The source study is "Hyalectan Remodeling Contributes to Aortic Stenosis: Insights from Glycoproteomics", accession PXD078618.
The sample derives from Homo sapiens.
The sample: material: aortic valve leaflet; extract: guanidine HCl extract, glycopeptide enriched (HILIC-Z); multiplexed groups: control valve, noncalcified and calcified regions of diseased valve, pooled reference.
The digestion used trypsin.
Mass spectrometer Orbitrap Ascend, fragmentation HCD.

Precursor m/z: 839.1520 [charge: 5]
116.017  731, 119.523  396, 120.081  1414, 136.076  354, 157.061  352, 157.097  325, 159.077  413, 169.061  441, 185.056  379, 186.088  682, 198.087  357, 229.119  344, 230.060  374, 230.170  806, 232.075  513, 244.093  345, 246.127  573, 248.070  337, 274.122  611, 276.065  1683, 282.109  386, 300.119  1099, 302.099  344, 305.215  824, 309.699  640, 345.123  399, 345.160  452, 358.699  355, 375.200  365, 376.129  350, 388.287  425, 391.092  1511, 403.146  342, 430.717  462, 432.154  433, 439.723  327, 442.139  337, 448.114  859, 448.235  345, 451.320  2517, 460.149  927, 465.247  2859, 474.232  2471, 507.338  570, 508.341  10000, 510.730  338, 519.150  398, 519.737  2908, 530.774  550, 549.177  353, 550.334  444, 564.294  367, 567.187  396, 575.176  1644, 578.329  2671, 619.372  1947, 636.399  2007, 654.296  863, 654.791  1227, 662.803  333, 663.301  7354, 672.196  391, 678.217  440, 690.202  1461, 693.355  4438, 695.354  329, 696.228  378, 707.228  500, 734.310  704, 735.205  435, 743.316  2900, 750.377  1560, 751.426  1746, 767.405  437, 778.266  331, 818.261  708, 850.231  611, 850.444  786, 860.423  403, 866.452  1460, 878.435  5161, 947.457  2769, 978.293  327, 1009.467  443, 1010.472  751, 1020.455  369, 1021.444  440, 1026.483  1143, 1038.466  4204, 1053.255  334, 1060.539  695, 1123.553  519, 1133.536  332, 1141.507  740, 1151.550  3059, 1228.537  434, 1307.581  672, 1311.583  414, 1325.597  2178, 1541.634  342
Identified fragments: 451.320 -> y1 +K[TMTpro]; 508.341 -> y2 +G; 636.399 -> y3 +Q; 751.426 -> y4 +D; 866.452 -> y5 +N[Deamidated]; 1026.483 -> y6 +C[Carbamidomethyl]; 1141.507 -> y7 +D; 1228.537 -> y8 +S; 1325.597 -> y9 +P; 663.301 -> y9++; 743.316 -> y10++ +C[Carbamidomethyl]; 465.247 -> b1 +[TMTpro]-C[Carbamidomethyl]; 578.329 -> b2 +I; 693.355 -> b3 +D; 750.377 -> b4 +G; 878.435 -> b5 +Q; 1038.466 -> b6 +C[Carbamidomethyl]; 1151.550 -> b7 +I; 1311.583 -> b8 +C[Carbamidomethyl]; 1541.634 -> b10 +DD; 619.372 -> y3-NH3; 1307.581 -> y9-H2O; 654.296 -> y9-H2O++; 654.791 -> y9-NH3++; 734.310 -> y10-H2O++; 860.423 -> b5-H2O; 1020.455 -> b6-H2O; 1021.444 -> b6-NH3; 1133.536 -> b7-H2O; 550.334 -> a2; 850.444 -> a5; 1010.472 -> a6; 1123.553 -> a7; 159.077 -> internal TG; 186.088 -> internal GQ; 229.119 -> internal ID; 230.060 -> internal C[Carbamidomethyl]S-H2O; 232.075 -> internal AC[Carbamidomethyl]; 244.093 -> internal DQ; 246.127 -> internal C[Carbamidomethyl]I-CO; 248.070 -> internal C[Carbamidomethyl]S; 274.122 -> internal C[Carbamidomethyl]I; 276.065 -> internal C[Carbamidomethyl]D; 282.109 -> internal PSD-H2O; 300.119 -> internal PSD; 302.099 -> internal GED; 345.123 -> internal C[Carbamidomethyl]PS; 345.160 -> internal LAC[Carbamidomethyl]; 376.129 -> internal C[Carbamidomethyl]SQ; 391.092 -> internal C[Carbamidomethyl]DD; 403.146 -> internal TGED; 448.114 -> internal C[Carbamidomethyl]DDG; 460.149 -> internal C[Carbamidomethyl]PSD; 519.150 -> internal C[Carbamidomethyl]N[Deamidated]DQ; 549.177 -> internal C[Carbamidomethyl]IC[Carbamidomethyl]D; 575.176 -> internal PSDC[Carbamidomethyl]N[Deamidated]; 690.202 -> internal PSDC[Carbamidomethyl]N[Deamidated]D; 120.081 -> imm. F; 305.215 -> intact tag
Best hit: [TMTpro]-C[Carbamidomethyl]IDGQC[Carbamidomethyl]IC[Carbamidomethyl]DDGFTGEDC[Carbamidomethyl]SQLAC[Carbamidomethyl]PSDC[Carbamidomethyl]N[Deamidated]DQGK[TMTpro]
Estimated confidence: 99%
Precursor mass error: +1.2 ppm | Share of listed intensity explained: 77% | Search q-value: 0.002 | Protein's organism: Homo sapiens | Observed mass: 4190.724 Da | Residues the ladder does not order: G11-A21